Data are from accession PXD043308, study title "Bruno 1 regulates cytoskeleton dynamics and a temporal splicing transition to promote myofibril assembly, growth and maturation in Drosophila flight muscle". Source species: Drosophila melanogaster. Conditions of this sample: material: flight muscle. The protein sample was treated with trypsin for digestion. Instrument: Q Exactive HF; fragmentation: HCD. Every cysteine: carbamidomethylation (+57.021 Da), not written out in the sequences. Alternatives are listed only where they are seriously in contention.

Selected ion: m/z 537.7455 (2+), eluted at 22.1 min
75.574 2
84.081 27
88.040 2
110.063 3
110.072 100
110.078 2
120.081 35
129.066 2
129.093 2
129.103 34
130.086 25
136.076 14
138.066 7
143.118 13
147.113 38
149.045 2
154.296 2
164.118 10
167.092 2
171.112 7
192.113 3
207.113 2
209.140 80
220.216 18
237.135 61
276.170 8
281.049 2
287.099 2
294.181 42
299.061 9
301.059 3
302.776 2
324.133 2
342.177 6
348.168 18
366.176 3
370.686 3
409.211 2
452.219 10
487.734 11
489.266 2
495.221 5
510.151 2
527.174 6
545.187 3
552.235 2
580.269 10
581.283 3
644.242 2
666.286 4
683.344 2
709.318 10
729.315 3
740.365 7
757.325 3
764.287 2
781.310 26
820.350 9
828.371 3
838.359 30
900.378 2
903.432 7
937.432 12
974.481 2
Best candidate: HVEEGNDFK
Assignment confidence: 0.99
Modifications: none
Formula: C46H67N13O17
Calculated mass: 1073.4778 Da
Mass error: -1.2 ppm
Cleavages seen: 8 of 8
Source protein: Protein Obscurin (Obsc, A8DYP0)
Protein positions: 1649-1657
Organism: Drosophila melanogaster
Observed mass: 1073.476 Da
Interpreted peaks:
110.072: imm(H)
209.140: a2
237.135: b2
294.181: y2
147.113: y1
120.081: imm(F)
129.103: y1-H2O
838.359: y7
84.081: imm(K-NH3)
781.310: b7
130.086: y1-NH3
348.168: b3-H2O
937.432: y8
709.318: y6
580.269: y5
820.350: y7-H2O
276.170: y2-H2O
495.221: b4
666.286: b6
366.176: b3
287.099: GND internal
409.211: y3
552.235: b5
764.287: b7-NH3
88.040: imm(D)